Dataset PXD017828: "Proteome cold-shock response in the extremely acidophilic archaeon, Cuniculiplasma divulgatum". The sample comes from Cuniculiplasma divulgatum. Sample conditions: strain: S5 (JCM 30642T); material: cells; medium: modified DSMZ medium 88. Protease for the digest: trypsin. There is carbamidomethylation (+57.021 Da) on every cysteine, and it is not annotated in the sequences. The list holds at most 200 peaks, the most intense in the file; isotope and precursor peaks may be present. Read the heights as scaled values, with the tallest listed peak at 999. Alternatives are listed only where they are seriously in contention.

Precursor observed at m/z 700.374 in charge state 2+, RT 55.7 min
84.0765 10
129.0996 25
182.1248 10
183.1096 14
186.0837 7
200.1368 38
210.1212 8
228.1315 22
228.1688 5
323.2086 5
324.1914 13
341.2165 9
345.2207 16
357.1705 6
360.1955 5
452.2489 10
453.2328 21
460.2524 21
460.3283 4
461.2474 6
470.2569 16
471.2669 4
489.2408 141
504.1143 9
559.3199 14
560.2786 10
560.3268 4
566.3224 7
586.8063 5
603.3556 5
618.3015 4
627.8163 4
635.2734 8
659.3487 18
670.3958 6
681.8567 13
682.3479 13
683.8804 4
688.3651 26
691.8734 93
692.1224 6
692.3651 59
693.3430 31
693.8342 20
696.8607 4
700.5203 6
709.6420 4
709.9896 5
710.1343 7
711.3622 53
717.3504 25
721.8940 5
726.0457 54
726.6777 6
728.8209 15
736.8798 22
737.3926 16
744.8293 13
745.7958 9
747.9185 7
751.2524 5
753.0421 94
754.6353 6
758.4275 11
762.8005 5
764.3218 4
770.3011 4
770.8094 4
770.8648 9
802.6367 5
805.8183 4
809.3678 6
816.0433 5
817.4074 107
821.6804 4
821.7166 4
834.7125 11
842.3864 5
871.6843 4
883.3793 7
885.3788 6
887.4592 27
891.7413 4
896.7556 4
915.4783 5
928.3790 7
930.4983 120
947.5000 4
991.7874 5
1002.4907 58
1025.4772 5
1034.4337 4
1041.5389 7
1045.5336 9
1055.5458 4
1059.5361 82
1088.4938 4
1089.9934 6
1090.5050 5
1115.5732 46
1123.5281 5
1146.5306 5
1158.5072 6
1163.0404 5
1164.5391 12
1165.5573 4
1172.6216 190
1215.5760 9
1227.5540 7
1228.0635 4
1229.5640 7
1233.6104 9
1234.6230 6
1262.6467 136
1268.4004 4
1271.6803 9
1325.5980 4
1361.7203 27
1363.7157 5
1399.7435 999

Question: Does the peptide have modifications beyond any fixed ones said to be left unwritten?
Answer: Modifications to report: none.

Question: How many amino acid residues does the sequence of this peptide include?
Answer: 12 residues.

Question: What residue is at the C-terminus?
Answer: Arginine, symbol R.

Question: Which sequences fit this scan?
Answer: QVLEIEEVDAVR
Certainty: secure
Other contenders: none in contention

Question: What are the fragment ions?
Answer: 1399.7435 = p, 1172.6216 = y10, 930.4983 = y8, 817.4074 = y7, 691.8734 = p-NH3^2, 1059.5361 = y9, 200.1368 = a2, 688.3651 = y6, 228.1315 = b2, 460.2524 = y4, 453.2328 = b4-NH3, 470.2569 = b4, 345.2207 = y3, 559.3199 = y5, 324.1914 = b3-NH3, 452.2489 = b4-H2O, 341.2165 = b3, 1271.6803 = y11, 210.1212 = b2-H2O, 1041.5389 = y9-H2O, 566.3224 = b5-NH3, 323.2086 = b3-H2O, 586.8063 = y10^2, 560.3268 = y5 isotope

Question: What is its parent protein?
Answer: DNA-directed RNA polymerase subunit Rpo1C (rpo1C, A0A1R4A8L7), residues 389 to 400.

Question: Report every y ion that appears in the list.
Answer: y3, y4, y5, y6, y7, y8, y9, y10 and y11.